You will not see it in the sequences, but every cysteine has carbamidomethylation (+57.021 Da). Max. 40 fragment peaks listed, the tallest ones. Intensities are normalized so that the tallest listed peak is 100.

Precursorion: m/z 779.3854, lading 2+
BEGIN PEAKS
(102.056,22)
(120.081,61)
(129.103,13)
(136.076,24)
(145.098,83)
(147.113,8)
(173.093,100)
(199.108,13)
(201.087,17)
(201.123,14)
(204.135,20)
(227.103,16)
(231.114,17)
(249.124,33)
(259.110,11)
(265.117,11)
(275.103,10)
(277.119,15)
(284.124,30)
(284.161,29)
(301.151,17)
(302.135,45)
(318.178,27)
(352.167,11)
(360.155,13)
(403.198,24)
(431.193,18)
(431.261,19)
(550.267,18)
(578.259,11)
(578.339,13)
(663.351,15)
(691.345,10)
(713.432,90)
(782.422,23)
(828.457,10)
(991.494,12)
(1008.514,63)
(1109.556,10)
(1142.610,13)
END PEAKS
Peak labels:
y1 +K	147.11
y2 +G	204.14
y3 +N	318.18
y4 +L	431.26
y5 +F	578.34
y7 +GF	782.42
y9 +PE	1008.51
y10 +T	1109.56
b2 +TA	173.09
b3 +E	302.14
y1-H2O	129.10
y3-NH3	301.15
y9-NH3	991.49
b3-H2O	284.12
b4-H2O	431.19
a2	145.10
int TP	199.11
int AE	201.09
int PE	227.10
int FT-H2O	231.11
int FT	249.12
int EF-H2O	259.11
int EF	277.12
int GFF	352.17
int PEGFF	578.26
int PEGFFL	691.35
immonium E	102.06
immonium F	120.08
Interpretation: TAEFTPEGFFLNGK
P(correct): 0.99
Molecular formula: C73H104N16O22
Mass error: +3.3 ppm
Matched intensity: 73%
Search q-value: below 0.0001
Residues whose order the peaks leave open: T1-A2, P6-E7, G8-F9

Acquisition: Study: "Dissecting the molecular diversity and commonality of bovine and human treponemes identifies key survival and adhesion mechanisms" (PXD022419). Sample conditions: material: cell pellet. Proteins were proteolysed with trypsin. Data were collected on Q Exactive.